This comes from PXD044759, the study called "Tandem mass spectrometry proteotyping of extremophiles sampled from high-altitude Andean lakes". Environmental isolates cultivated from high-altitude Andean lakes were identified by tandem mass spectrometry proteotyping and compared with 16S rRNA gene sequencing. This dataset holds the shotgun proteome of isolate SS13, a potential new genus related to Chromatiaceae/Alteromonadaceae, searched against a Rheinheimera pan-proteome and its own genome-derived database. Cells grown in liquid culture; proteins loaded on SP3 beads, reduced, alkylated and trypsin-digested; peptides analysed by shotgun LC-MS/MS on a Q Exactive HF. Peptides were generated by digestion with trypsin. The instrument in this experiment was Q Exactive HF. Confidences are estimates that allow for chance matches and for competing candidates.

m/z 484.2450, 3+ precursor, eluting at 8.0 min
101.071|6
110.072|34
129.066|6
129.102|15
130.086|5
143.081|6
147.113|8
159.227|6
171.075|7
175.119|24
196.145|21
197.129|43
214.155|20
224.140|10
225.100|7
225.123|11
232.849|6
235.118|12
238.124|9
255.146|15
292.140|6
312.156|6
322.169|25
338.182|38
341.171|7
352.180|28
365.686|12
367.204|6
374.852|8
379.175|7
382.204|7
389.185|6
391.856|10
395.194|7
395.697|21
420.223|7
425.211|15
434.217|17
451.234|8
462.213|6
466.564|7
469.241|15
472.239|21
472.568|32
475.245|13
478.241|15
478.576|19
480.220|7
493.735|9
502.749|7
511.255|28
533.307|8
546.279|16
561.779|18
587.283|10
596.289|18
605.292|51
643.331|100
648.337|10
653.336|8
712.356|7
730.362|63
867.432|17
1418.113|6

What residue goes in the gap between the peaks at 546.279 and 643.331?
The two peaks differ by 97.052; this matches proline (P), residue mass 97.053.

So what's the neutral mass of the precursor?
Take the m/z, subtract 1.00728, multiply what remains by 3, and you get 1449.713 Da.

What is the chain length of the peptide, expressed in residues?
Its length is 13 residues.

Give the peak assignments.
175.119,y1 +R
338.182,y2 +Y
475.245,y3 +H
238.124,y3^2+
546.279,y4 +A
643.331,y5 +P
322.169,y5^2+
730.362,y6 +S
365.686,y6^2+
867.432,y7 +H
434.217,y7^2+
511.255,y9^2+ +GP
561.779,y10^2+ +T
374.852,y10^3+
605.292,y11^2+ +S
712.356,y6-H2O
425.211,y7-H2O^2+
596.289,y11-H2O^2+
224.140,b2-H2O
225.123,b2-NH3
312.156,b3-NH3
469.241,b5-H2O
352.180,b7-H2O^2+
395.697,b8-H2O^2+
101.071,a1
214.155,a2
478.241,p-H2O^3+
478.576,p-NH3^3+
225.100,int(HS)
235.118,int(PH)
292.140,int(GPH)
379.175,int(GPHS)
110.072,immonium H

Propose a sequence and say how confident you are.
QLSTGPHSPAHYR
Confidence in the match: confident